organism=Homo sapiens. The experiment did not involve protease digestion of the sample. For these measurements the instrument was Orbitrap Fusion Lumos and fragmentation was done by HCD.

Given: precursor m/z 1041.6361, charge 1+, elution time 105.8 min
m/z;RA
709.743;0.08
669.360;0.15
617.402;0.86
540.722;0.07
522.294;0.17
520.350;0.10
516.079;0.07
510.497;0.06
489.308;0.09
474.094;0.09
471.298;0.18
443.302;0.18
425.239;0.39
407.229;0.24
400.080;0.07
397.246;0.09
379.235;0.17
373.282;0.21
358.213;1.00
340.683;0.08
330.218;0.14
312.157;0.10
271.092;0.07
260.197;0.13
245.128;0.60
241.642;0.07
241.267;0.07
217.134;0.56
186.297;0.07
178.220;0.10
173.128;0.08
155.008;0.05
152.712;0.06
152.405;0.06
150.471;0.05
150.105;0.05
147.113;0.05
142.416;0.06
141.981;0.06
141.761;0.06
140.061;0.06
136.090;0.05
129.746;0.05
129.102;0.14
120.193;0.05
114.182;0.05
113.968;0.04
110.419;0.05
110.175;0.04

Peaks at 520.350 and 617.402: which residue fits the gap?
A difference of 97.052 is observed; it matches proline (P), residue mass 97.053.

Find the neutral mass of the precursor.
1040.629 Da, from (m/z − 1.00728) × 1.

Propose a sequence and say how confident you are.
(pyro)-QISIPFLLK (99%)

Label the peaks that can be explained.
y1-H2O = 129.102; y1 = 147.113; y2 = 260.197; b3 = 312.157; internal IPF = 358.213; y3 = 373.282; a4 = 397.246; b4-H2O = 407.229; b4 = 425.239; internal IPFL = 471.298; y4 = 520.350; b5 = 522.294; y5 = 617.402; b6 = 669.360

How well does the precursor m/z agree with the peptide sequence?
The computed m/z is 1041.6343; the error is therefore +1.7 ppm.

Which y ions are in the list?
y1, y2, y3, y4 and y5.

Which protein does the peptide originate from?
Protein Niban 2 (NIBAN2, Q96TA1), residues 498 to 506.

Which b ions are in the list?
b3, b4, b5 and b6.